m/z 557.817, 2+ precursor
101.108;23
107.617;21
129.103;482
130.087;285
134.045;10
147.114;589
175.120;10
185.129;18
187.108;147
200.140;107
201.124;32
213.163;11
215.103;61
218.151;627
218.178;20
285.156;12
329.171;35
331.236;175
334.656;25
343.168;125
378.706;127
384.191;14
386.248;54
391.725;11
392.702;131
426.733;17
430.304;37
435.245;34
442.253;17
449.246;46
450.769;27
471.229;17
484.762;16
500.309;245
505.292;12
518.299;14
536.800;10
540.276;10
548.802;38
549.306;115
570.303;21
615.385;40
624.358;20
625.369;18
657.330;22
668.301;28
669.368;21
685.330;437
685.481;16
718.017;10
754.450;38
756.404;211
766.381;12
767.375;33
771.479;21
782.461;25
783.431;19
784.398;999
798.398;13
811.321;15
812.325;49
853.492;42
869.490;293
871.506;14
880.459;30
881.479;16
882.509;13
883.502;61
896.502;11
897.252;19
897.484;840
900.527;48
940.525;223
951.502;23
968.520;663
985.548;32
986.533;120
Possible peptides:
1. DVERGQVLAK, 99%
Formula: C47H83N15O16 | Calculated mass: 1113.6142 Da | Explained intensity: 86% | Backbone bonds with an ion: 7 of 9 | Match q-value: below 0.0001 | Organism: Acididesulfobacillus acetoxydans | Precursor neutral mass: 1113.619 Da
Peaks accounted for: b7 = 784.398, b8 = 897.484, b9 = 968.520, y2 = 218.151, y1 = 147.114, y1-H2O = 129.103, b6 = 685.330, a8 = 869.490, y1-NH3 = 130.087, a9 = 940.525, a7 = 756.404, y3 = 331.236, a2 = 187.108, b7(2+) = 392.702, b6(2+) = 343.168, precursor-NH3(2+) = 549.306, y2-H2O = 200.140, b2 = 215.103, y8-NH3 = 883.502, y7(2+) = 386.248, y8 = 900.527, b8(2+) = 449.246, y6 = 615.385, y4 = 430.304, b7-NH3 = 767.375, y2-NH3 = 201.124, b8-NH3 = 880.459, b6-NH3 = 668.301, y8(2+) = 450.769, b6-NH3(2+) = 334.656, immonium K = 101.108, b9-NH3 = 951.502, a6 = 657.330, y7 = 771.479, internal-LA = 185.129, internal-ERGQ = 471.229, y8-NH3(2+) = 442.253, b9(2+) = 484.762, b7-NH3(2+) = 384.191, b7-H2O = 766.381, internal-GQV = 285.156, internal-VL = 213.163

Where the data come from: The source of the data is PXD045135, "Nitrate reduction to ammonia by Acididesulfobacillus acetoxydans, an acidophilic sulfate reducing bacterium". The sample was prepared from Acididesulfobacillus acetoxydans. Experimental condition: strain: DSM 29876; material: cells; medium: anoxic basal medium with glycerol and yeast extract; time: mid-exponential phase; treatment: nitrate as electron acceptor (20 mM nitrate). The digestion used trypsin. How were the spectra acquired? On Orbitrap Exploris 480, using HCD.